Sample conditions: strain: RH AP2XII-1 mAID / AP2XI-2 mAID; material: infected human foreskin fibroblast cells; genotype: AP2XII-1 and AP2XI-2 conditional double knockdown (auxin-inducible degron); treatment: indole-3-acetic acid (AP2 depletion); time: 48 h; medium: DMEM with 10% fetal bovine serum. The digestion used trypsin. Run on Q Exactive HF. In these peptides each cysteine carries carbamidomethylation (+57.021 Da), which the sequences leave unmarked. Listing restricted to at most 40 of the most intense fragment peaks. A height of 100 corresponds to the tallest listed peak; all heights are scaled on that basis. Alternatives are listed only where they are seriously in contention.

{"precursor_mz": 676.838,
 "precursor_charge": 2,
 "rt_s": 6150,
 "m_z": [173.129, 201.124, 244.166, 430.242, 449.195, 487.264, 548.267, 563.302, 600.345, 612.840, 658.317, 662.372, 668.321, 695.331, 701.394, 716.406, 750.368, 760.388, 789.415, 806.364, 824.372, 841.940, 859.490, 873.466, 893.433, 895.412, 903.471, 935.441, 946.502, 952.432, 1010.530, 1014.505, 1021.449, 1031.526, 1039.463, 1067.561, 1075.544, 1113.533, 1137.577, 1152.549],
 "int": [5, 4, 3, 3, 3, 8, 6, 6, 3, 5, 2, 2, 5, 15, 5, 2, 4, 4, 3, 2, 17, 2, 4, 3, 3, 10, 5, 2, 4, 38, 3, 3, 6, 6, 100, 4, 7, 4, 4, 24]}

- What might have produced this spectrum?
  SLISGAEFVNCR (99%)

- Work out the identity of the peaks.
  y9 at 1039.463, y8 at 952.432, y10 at 1152.549, y6 at 824.372, y5 at 695.331, y7 at 895.412, y4 at 548.267, y9-H2O at 1021.449, parent-NH3++ at 668.321, a2 at 173.129, b2 at 201.124, y3 at 449.195, y6-H2O at 806.364

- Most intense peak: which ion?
  Identity of m/z 1039.463: y9 - the last 9 residues (SGAEFVNCR), charge 1+.

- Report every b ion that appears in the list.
  b2.

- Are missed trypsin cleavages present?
  Zero missed sites.